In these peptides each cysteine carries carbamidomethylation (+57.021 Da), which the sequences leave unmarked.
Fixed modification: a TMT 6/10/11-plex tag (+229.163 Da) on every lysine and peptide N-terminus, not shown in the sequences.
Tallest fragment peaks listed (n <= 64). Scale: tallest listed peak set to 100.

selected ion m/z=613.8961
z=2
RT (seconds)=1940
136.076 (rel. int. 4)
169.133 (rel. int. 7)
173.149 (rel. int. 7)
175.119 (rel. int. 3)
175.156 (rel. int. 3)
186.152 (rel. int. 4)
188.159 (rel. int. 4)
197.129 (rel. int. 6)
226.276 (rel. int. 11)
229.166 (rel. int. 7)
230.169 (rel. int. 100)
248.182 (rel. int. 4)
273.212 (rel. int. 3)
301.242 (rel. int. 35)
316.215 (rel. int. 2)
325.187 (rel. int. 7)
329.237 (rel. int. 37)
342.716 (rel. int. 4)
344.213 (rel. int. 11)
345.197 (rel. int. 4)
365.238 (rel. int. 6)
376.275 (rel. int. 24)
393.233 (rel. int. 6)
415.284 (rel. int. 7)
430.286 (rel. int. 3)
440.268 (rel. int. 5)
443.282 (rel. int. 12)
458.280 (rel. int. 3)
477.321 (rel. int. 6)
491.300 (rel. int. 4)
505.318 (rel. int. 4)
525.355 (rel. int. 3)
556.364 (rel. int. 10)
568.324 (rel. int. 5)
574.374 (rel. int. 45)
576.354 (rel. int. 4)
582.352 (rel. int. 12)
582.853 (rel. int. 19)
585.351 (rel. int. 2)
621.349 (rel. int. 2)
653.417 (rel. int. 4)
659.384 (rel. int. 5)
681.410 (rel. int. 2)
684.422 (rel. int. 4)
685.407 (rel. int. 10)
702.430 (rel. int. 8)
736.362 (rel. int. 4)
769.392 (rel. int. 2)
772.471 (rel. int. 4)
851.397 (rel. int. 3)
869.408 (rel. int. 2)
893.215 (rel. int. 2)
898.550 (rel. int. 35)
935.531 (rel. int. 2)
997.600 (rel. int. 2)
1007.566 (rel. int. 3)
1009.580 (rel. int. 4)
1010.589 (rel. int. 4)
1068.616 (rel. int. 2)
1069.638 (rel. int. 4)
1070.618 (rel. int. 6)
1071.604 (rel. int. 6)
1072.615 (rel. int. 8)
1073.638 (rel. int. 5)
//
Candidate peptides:
1. VPVQPTK, probability 99%
Molecular formula: C51[13C]8H101N11[15N]2O14
Matched intensity: 58%
Bonds covered: 5 of 6
From protein: G2/mitotic-specific cyclin-B2 (CCNB2, O95067)
Residues: 58-64
Taxon: Homo sapiens
Measured neutral mass: 1225.778 Da
Fragment ions:
230.169: tag ion
301.242: a_1
325.187: int. PVQ
329.237: b_1
342.716: y_4-H2O(2+)
376.275: y_1
477.321: y_2
525.355: b_3
556.364: y_3-H2O
574.374: y_3
653.417: b_4
684.422: y_4-H2O
685.407: y_4-NH3
702.430: y_4
898.550: y_6

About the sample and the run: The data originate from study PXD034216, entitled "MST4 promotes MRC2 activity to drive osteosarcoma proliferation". Organism of origin: Homo sapiens. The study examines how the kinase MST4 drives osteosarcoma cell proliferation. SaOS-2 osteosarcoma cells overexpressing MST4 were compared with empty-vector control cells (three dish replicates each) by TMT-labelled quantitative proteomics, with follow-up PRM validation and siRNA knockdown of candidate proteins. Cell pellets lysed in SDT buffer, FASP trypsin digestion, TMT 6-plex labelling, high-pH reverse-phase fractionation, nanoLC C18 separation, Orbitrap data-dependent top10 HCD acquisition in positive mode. Recorded for this sample: strain: SaOS-2; material: osteosarcoma cells; tmt mix: MST4 overexpression and empty vector control, three replicates each. The sample was digested using trypsin. Mass spectrometer Orbitrap Fusion, fragmentation HCD.